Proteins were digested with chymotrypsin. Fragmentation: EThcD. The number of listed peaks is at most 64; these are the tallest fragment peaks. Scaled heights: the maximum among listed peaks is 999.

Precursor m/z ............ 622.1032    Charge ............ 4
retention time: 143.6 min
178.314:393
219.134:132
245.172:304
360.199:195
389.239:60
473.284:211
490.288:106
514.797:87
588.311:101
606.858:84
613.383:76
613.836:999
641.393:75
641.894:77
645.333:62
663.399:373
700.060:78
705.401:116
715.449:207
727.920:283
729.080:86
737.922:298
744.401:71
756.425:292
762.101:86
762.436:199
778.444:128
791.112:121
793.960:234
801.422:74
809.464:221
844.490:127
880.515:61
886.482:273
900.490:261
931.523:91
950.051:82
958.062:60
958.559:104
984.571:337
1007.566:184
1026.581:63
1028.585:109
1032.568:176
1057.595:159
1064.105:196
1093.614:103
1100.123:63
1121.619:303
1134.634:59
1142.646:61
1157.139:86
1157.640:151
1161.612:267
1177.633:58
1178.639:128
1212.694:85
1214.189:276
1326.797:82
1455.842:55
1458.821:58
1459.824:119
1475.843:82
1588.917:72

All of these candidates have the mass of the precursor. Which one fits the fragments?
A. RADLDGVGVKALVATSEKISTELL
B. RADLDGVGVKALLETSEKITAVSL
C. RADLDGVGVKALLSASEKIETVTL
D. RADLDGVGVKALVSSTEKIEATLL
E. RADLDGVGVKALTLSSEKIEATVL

B, that is, RADLDGVGVKALLETSEKITAVSL.

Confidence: 0.99
Peak identities: {"y2": 219.134, "c2": 245.172, "c3": 360.199, "y4": 389.239, "c4": 473.284, "y5": 490.288, "c10^2": 514.797, "c5": 588.311, "c12^2": 606.858, "c6": 645.333, "c13^2": 663.399, "c20^3": 705.401, "z7": 715.449, "c14^2": 727.920, "c21^3": 729.080, "y14^2": 737.922, "c7": 744.401, "b22^3": 756.425, "c22^3": 762.101, "c22^3 isotope": 762.436, "c15^2": 778.444, "c23^3": 791.112, "z15^2": 793.960, "c8": 801.422, "z8": 844.490, "c17^2": 886.482, "c9": 900.490, "z9": 931.523, "z19^2": 950.051, "y19^2": 958.062, "y19^2 isotope": 958.559, "z20^2": 1007.566, "c10": 1028.585, "z10": 1032.568, "c20^2": 1057.595, "z21^2": 1064.105, "z22^2": 1121.619, "c22^2": 1142.646, "z23^2": 1157.139, "z23^2 isotope": 1157.640, "z11": 1161.612, "y11": 1177.633, "z14": 1458.821, "z14+H": 1459.824}